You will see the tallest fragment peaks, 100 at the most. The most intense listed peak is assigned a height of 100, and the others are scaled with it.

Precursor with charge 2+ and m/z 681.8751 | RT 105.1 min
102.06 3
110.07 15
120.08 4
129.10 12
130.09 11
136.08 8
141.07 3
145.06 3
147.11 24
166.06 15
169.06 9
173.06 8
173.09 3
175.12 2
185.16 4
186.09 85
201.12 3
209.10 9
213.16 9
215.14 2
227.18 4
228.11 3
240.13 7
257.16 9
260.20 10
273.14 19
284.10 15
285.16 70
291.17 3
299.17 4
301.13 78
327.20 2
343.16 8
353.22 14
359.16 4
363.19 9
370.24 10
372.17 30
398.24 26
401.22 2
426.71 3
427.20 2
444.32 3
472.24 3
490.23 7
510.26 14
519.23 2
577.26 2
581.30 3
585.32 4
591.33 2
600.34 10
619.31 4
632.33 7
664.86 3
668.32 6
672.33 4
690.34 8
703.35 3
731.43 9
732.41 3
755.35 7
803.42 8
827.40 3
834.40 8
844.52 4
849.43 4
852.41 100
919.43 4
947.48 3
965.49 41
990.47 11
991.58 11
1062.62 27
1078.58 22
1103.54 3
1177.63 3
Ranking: {"YHAFLASEAIIK": "99%"}
Molecular formula: C65H99N15O17
Theoretical neutral mass: 1361.7343 Da
Mass error: +1.0 ppm
Matched intensity: 34%
Bond coverage: 10 of 11
Order taken from the database: S7-E8
Ions assigned: b2 = 301.13 | b3 = 372.17 | y10 = 1062.62 | y1 = 147.11 | a2 = 273.14 | imm(H) = 110.07 | y1-H2O = 129.10 | b9 = 990.47 | y1-NH3 = 130.09 | y9 = 991.58 | y2 = 260.20 | y11^2 = 600.34 | y7 = 731.43 | imm(Y) = 136.08 | b5 = 632.33 | b8 = 919.43 | y8 = 844.52 | imm(F) = 120.08 | internal ASEA = 359.16 | b10 = 1103.54 | b6 = 703.35 | imm(E) = 102.06 | y4 = 444.32 | b4 = 519.23 | y11-H2O^2 = 591.33

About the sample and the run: Proteolysis: trypsin. These spectra were measured on Q Exactive.